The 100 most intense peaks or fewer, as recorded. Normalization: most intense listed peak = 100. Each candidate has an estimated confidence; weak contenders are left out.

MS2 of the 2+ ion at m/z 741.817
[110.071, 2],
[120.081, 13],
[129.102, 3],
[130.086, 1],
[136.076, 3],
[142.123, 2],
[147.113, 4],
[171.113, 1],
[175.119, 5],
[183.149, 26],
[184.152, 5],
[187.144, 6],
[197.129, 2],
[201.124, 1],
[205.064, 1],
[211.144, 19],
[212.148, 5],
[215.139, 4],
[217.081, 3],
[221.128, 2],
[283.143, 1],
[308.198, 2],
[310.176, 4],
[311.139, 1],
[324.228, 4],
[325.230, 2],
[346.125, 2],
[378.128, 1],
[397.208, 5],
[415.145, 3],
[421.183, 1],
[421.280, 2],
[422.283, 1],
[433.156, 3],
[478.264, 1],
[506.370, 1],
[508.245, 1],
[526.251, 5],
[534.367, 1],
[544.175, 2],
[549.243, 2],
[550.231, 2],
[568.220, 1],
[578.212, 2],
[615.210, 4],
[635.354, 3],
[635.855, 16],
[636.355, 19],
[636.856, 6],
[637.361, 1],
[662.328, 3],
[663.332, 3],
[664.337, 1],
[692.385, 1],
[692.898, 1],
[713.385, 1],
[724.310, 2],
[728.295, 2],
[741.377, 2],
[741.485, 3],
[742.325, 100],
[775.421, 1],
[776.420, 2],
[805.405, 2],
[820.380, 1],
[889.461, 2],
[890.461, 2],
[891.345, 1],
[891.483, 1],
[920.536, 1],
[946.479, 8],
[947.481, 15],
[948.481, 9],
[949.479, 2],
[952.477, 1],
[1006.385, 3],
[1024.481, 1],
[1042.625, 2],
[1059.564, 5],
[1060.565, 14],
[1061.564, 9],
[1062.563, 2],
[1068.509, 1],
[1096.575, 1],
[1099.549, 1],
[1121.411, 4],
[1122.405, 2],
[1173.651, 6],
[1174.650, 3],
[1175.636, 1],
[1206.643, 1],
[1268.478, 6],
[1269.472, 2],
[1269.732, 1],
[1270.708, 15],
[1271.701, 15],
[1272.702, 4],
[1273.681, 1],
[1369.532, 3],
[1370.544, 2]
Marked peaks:
y1 147.113
y4 544.175
y5 615.210
y6 728.295
y8 1006.385
y9 1121.411
y10 1268.478
y11 1369.532
b2 215.139
y1-H2O 129.102
y1-NH3 130.086
b2-H2O 197.129
a2 187.144
F immonium 120.081
Y immonium 136.076
y9 13C 1122.405
y10 13C 1269.472
y11 13C 1370.544
Match: ITFDDYIAC[+45.9877]C[+45.9877]VK [firm]
Molecular formula: C64H99N13O19S4
Share of listed intensity explained: 13%
Backbone bonds with an ion: 8 of 11
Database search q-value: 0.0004
Organism: Rattus norvegicus
Measured neutral mass: 1481.619 Da
Residues the ladder does not order: D5-Y6, C9-V11

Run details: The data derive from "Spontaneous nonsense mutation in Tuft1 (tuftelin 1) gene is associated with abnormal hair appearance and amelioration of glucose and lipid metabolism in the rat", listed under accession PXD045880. Sample species: Rattus norvegicus. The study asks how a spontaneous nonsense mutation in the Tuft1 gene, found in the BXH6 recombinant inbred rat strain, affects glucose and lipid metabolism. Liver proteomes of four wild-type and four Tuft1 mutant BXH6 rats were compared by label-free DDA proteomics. Recorded for this sample: strain: BXH6 recombinant inbred; material: liver; genotype: Tuft1 nonsense mutant. The proteins underwent trypsin digestion. Acquired on Orbitrap Exploris 480 with HCD.